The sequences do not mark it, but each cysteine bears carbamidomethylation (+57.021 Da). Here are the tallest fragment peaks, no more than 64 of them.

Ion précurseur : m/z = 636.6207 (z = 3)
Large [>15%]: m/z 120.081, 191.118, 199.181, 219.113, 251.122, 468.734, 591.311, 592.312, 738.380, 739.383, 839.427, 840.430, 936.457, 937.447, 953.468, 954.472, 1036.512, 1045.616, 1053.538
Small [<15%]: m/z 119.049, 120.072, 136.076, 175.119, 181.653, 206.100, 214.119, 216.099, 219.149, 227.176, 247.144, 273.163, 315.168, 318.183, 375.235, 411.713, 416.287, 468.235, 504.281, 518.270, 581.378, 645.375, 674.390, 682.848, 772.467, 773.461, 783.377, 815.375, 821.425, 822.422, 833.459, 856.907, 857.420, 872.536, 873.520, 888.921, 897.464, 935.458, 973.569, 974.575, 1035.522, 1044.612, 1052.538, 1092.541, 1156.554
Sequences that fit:
1. MFSDDGVCVHDPLIM(+15.99)R (90%)
Modifications: oxidation on M15
Elemental formula: C80H126N22O26S3
Error: +1.4 ppm
Intensity explained: 12%
Cleavages seen: 6 of 15
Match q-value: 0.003
Protein match: Dihydroorotase (pyrC, P9WHL3)
Protein positions: 147-162
Species: Mycobacterium tuberculosis
Observed mass: 1906.840 Da
Assigned peaks:
immonium F	120.081
y1+	175.119
a2+	251.122
y5-CH4SO+	581.378
y5+	645.375
y14-CH4SO++	783.377
y14++	815.375
y7-CH4SO+	833.459
y15-CH4SO++	856.907
y15++	888.921
y7+	897.464
y9+	1156.554
Probably mixed in: AFVNTFSESLR (2+), giving b2+ 219.113, b3+ 318.183, y3+ 375.235, y4+ 504.281, y5+ 591.311, y6+ 738.380, y7+ 839.427, y8+ 953.468, y9+ 1052.538

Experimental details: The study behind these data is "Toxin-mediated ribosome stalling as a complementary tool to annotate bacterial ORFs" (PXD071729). The sample was taken from Mycobacterium tuberculosis H37Rv. Proteolysis was carried out with trypsin. MS/MS acquired on Orbitrap Eclipse.